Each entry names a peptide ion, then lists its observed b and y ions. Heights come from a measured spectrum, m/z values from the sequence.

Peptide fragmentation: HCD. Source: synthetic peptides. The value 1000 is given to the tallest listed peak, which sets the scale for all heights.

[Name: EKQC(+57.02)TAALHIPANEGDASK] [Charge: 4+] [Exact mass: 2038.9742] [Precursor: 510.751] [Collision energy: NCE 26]
|peak_mz|rel_int|Annotation|
|:-:|:-:|:-:|
|147.113|100|y1|
|210.608|20|y4 2+|
|234.145|180|y2|
|239.119|20|y5 2+|
|258.145|20|b2|
|303.640|10|y6 2+|
|305.182|290|y3|
|324.145|20|b5 2+|
|359.663|20|b6 2+|
|360.662|70|y7 2+|
|384.866|30|b10 3+|
|386.203|10|b3|
|417.217|10|b11 3+|
|420.209|250|y4|
|444.707|220|y9 2+|
|477.230|1000|y5|
|478.910|10|b13 3+|
|501.249|30|y10 2+|
|520.253|340|b9 2+|
|521.924|10|b14 3+|
|546.234|10|b4|
|569.778|30|y11 2+|
|576.795|290|b10 2+|
|606.273|370|y6|
|625.322|30|b11 2+|
|626.320|50|y12 2+|
|631.964|20|b18 3+|
|637.651|30|y18 3+|
|647.282|20|b5|
|660.840|450|b12 2+|
|661.839|280|y13 2+|
|697.357|150|y14 2+|
|717.862|430|b13 2+|
|720.316|170|y7|
|747.881|40|y15 2+|
|782.383|10|b14 2+|
|791.353|30|y8|
|868.407|10|b16 2+|
|888.406|260|y9|
|902.440|40|b8|
|1001.490|20|y10|
|1039.499|20|b9|
|1152.583|50|b10|

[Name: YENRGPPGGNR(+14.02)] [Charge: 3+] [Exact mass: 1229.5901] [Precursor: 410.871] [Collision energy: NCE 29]
|peak_mz|rel_int|Annotation|
|:-:|:-:|:-:|
|189.135|90|y1|
|257.640|20|y5 2+|
|293.113|50|b2|
|306.167|20|y6 2+|
|310.643|70|b5 2+|
|359.169|20|b6 2+|
|360.199|50|y3|
|412.728|20|y8 2+|
|417.220|260|y4|
|469.749|970|y9 2+|
|514.273|800|y5|
|534.271|1000|y10 2+|
|563.257|40|b4|
|611.326|50|y6|
|620.279|350|b5|
|668.347|100|y7|

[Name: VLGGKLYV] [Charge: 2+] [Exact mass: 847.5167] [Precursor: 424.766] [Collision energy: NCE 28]
|peak_mz|rel_int|Annotation|
|:-:|:-:|:-:|
|118.086|180|y1|
|213.160|330|b2|
|270.181|20|b3|
|281.150|40|y2|
|375.231|80|y7 2+|
|394.234|20|y3|
|455.298|30|b5|
|522.329|40|y4|
|568.382|40|b6|
|579.350|70|y5|
|636.372|1000|y6|
|731.445|90|b7|
|749.456|350|y7|

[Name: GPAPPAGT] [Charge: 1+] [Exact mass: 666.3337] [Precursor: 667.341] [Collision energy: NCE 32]
|peak_mz|rel_int|Annotation|
|:-:|:-:|:-:|
|155.081|20|b2|
|226.119|40|b3|
|323.171|90|b4|
|345.177|80|y4|
|420.224|10|b5|
|442.230|1000|y5|
|491.261|60|b6|
|513.267|20|y6|
|548.283|50|b7|

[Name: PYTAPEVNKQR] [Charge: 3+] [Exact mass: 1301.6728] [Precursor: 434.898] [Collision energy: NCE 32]
|peak_mz|rel_int|Annotation|
|:-:|:-:|:-:|
|175.119|130|y1|
|261.123|100|b2|
|273.161|40|y4 2+|
|303.178|90|y2|
|322.696|40|y5 2+|
|362.171|70|b3|
|387.217|50|y6 2+|
|431.272|110|y3|
|433.208|140|b4|
|435.743|1000|y7 2+|
|471.262|180|y8 2+|
|521.786|80|y9 2+|
|530.261|20|b5|
|545.315|310|y4|
|603.317|60|y10 2+|
|644.384|260|y5|
|659.304|50|b6|
|773.426|140|y6|
|870.479|430|y7|
|941.516|90|y8|
|1042.564|30|y9|

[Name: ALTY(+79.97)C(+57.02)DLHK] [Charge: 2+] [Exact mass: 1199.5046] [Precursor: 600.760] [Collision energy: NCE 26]
|peak_mz|rel_int|Annotation|
|:-:|:-:|:-:|
|147.113|80|y1|
|185.128|260|b2|
|284.172|80|y2|
|286.176|70|b3|
|397.256|80|y3|
|458.175|40|y6 2+|
|508.699|1000|y7 2+|
|512.283|40|y4|
|527.707|20|b8 2+|
|529.206|10|b4|
|565.241|290|y8 2+|
|672.313|170|y5|
|804.263|20|b6|
|915.343|230|y6|
|917.347|10|b7|
|1016.391|680|y7|
|1054.406|60|b8|
|1129.475|10|y8|

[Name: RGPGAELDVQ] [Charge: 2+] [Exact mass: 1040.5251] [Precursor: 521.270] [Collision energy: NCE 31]
|peak_mz|rel_int|Annotation|
|:-:|:-:|:-:|
|147.076|540|y1|
|246.145|110|y2|
|341.188|30|b7 2+|
|368.204|20|b4|
|398.701|50|b8 2+|
|439.241|60|b5|
|568.284|180|b6|
|681.368|80|b7|
|796.395|1000|b8|
|895.463|360|b9|

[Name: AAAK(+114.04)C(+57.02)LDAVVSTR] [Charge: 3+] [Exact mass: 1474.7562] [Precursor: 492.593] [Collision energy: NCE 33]
|peak_mz|rel_int|Annotation|
|:-:|:-:|:-:|
|143.081|190|b2|
|175.119|90|y1|
|214.119|40|b3|
|231.637|40|y4 2+|
|276.167|50|y2|
|308.647|10|b5 2+|
|363.199|470|y3|
|422.703|30|b7 2+|
|456.257|30|b4|
|462.267|1000|y4|
|561.336|350|y5|
|616.287|60|b5|
|631.830|40|y10 2+|
|632.373|300|y6|
|729.371|40|b6|
|747.400|260|y7|
|844.398|80|b7|
|860.484|70|y8|
|915.435|130|b8|
|1014.504|20|b9|
|1020.514|140|y9|

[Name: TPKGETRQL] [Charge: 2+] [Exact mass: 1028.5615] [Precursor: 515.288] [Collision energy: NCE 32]
|peak_mz|rel_int|Annotation|
|:-:|:-:|:-:|
|199.108|100|b2|
|327.203|60|b3|
|384.224|20|b4|
|385.711|20|b7 2+|
|416.238|580|y7 2+|
|449.741|40|b8 2+|
|464.764|640|y8 2+|
|513.267|30|b5|
|517.309|150|y4|
|646.352|90|y5|
|703.373|1000|y6|
|770.416|10|b7|
|831.468|430|y7|
|928.521|40|y8|

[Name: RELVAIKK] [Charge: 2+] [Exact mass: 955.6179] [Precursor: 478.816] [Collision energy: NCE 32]
|peak_mz|rel_int|Annotation|
|:-:|:-:|:-:|
|147.113|470|y1|
|275.208|280|y2|
|388.292|40|y3|
|399.235|30|b3|
|459.329|30|y4|
|498.303|150|b4|
|569.341|800|b5|
|682.425|1000|b6|
|810.520|850|b7|

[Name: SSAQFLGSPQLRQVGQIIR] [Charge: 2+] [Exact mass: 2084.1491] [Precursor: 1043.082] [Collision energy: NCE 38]
|peak_mz|rel_int|Annotation|
|:-:|:-:|:-:|
|175.071|220|b2|
|175.119|1000|y1|
|246.108|180|b3|
|288.203|140|y2|
|374.167|460|b4|
|401.287|80|y3|
|521.235|200|b5|
|541.843|20|y9 2+|
|586.367|170|y5|
|634.320|100|b6|
|654.399|200|y11 2+|
|685.436|120|y6|
|691.341|30|b7|
|697.915|150|y12 2+|
|726.426|70|y13 2+|
|778.373|60|b8|
|778.913|20|b15 2+|
|782.968|260|y14 2+|
|813.494|180|y7|
|856.502|30|y15 2+|
|875.426|30|b9|
|920.531|90|y16 2+|
|956.050|60|y17 2+|
|999.566|90|y18 2+|
|1082.679|40|y9|
|1210.738|60|y10|
|1272.670|30|b12|
|1307.791|60|y11|
|1394.823|40|y12|
|1451.844|30|y13|
|1499.797|40|b14|
|1556.818|20|b15|

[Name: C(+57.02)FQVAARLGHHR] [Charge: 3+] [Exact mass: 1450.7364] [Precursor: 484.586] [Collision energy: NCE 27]
|peak_mz|rel_int|Annotation|
|:-:|:-:|:-:|
|175.119|60|y1|
|308.106|100|b2|
|388.225|10|y6 2+|
|423.744|60|y7 2+|
|436.165|80|b3|
|449.237|20|y3|
|459.262|330|y8 2+|
|506.258|10|y4|
|508.797|460|y9 2+|
|572.826|1000|y10 2+|
|646.360|220|y11 2+|

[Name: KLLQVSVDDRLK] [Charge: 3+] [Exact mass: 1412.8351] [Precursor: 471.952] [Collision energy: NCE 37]
|peak_mz|rel_int|Annotation|
|:-:|:-:|:-:|
|147.113|140|y1|
|208.653|50|y3 2+|
|242.186|100|b2|
|260.197|80|y2|
|266.166|120|y4 2+|
|323.680|40|y5 2+|
|335.218|40|b6 2+|
|355.270|270|b3|
|373.214|40|y6 2+|
|416.298|530|y3|
|416.730|50|y7 2+|
|483.329|290|b4|
|530.293|20|y9 2+|
|531.325|1000|y4|
|582.397|140|b5|
|646.352|990|y5|
|669.429|60|b6|
|745.420|360|y6|
|832.452|600|y7|
|931.521|200|y8|
|1059.579|40|y9|